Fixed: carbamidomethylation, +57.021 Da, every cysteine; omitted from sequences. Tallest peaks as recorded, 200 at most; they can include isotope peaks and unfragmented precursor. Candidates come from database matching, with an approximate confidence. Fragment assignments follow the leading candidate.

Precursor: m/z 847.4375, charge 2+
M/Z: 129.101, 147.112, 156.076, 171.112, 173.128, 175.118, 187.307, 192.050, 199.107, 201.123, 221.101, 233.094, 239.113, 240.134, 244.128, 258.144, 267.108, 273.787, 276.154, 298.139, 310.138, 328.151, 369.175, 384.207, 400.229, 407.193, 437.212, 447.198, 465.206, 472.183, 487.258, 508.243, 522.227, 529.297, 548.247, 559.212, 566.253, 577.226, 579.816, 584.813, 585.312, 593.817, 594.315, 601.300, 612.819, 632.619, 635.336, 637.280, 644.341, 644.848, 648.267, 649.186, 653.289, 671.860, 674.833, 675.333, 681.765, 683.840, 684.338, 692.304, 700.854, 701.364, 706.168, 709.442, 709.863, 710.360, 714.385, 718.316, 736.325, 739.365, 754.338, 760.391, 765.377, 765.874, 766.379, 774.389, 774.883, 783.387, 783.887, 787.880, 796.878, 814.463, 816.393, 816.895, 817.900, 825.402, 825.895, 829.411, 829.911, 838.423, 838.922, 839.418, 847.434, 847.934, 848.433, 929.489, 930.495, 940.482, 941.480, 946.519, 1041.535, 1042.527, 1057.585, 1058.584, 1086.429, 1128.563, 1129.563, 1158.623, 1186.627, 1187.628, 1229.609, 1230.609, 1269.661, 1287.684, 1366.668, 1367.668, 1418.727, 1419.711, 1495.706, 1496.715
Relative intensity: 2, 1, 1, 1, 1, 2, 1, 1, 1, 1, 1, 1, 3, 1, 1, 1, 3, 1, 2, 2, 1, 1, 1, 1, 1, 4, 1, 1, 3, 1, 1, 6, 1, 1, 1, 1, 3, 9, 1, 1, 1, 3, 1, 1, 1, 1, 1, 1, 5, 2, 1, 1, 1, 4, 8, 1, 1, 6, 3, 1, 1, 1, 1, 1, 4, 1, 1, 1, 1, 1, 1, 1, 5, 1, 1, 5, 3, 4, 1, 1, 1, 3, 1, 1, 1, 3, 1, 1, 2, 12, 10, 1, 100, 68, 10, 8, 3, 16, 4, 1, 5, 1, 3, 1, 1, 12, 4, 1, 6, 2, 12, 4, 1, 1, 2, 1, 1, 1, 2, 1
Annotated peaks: 147.11: y1; 276.15: y2; 407.19: y3; 508.24: y4; 637.28: y5; 765.38: y6; 171.11: b2; 814.46: b8; 929.49: b9; 1057.59: b10; 529.30: b10++; 1186.63: b11; 593.82: b11++; 1287.68: b12; 644.34: b12++; 1418.73: b13; 709.86: b13++; 774.39: b14++; 129.10: y1-H2O; 258.14: y2-H2O; 584.81: b11-H2O++; 1269.66: b12-H2O; 635.34: b12-H2O++; 700.85: b13-H2O++; 838.42: precursor-H2O++; 847.43: precursor++; 585.31: b11-H2O++ 13C; 594.32: b11++ 13C; 644.85: b12++ 13C; 710.36: b13++ 13C; 766.38: y6 13C; 838.92: precursor-H2O++ 13C; 839.42: precursor-H2O++ 13C2; 847.93: precursor++ 13C; 848.43: precursor++ 13C2; 930.50: b9 13C; 1058.58: b10 13C; 1187.63: b11 13C
Best candidate: LGGK[+42.0470]LSSEDKETMEK [moderate]
Observed mass: 1692.860 Da

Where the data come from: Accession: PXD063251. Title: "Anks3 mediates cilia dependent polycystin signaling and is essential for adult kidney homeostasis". Species: Mus musculus. Sample conditions: strain: Pkd1 flox/flox; Pax8rtTA; TetOCre; material: primary kidney cell culture; extract: anti-Anks3 immunoprecipitate, 75 kDa gel band. Enzyme: trypsin. Spectrometer: Q Exactive Plus.